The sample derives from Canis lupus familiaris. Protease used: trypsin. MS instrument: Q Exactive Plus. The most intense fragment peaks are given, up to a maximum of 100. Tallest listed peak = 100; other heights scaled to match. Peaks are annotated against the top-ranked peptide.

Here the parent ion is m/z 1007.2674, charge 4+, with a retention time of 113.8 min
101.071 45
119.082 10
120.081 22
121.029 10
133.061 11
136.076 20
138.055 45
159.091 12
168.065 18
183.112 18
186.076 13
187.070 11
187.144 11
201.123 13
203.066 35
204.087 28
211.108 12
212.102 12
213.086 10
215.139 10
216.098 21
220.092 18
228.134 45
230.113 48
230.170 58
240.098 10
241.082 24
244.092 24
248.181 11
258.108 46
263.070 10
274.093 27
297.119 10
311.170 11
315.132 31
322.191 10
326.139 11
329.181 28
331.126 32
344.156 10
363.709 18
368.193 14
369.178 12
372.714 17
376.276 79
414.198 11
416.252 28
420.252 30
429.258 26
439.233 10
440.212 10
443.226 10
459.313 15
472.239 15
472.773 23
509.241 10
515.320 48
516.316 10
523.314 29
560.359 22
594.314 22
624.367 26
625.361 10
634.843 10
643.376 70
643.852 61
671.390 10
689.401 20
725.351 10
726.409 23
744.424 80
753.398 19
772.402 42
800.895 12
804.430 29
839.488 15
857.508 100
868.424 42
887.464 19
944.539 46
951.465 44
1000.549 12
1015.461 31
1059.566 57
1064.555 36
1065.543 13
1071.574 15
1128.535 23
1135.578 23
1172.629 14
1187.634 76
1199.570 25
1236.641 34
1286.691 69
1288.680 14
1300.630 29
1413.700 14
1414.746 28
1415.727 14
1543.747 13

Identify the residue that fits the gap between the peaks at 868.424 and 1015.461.
Measured gap 147.037 versus residue mass 147.035: a match to methionine (M) with oxidation.

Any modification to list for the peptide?
Yes, namely a TMT 6/10/11-plex tag on the N-terminus, oxidation on M26, oxidation on M30 and a TMT 6/10/11-plex tag on K31.

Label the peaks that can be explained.
Imm-Q	101.07
Imm-W	159.09
intact tag	230.17
int. QEG-H2O	297.12
int. VQT-H2O	311.17
int. QEG	315.13
int. VQT	329.18
int. SDQ	331.13
int. NTQ	344.16
y4-H2O++	368.19
y1+	376.28
int. VQEG	414.20
b1+	416.25
int. NTQV	443.23
y2-CH4SO+	459.31
int. TQEL	472.24
b2+	515.32
y2+	523.31
y3-CH4SO+	560.36
y3+	624.37
b3-H2O+	625.36
b3+	643.38
y4-CH4SO+	689.40
b4-H2O+	726.41
b4+	744.42
y4+	753.40
y5-CH4SO+	804.43
b5-H2O+	839.49
b5+	857.51
y5+	868.42
b6+	944.54
y6-CH4SO+	951.47
y6+	1015.46
b7+	1059.57
y7-CH4SO+	1064.56
y7+	1128.54
y8-CH4SO+	1135.58
b8+	1187.63
y8+	1199.57
b9+	1286.69
y9+	1300.63
y10+	1413.70
b10+	1414.75

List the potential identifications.
[+229.1629]-WVQTLSDQVQEGVLNTQVTQELTALM[+15.9949]DETM[+15.9949]K[+229.1629] (99%)

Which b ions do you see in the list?
b1, b2, b3, b4, b5, b6, b7, b8, b9 and b10.

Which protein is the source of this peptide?
Apolipoprotein E (APOE, P18649), residues 63 to 93; it is shared, with other genes numbering 1.

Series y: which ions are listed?
y1, y2, y3, y4, y5, y6, y7, y8, y9 and y10.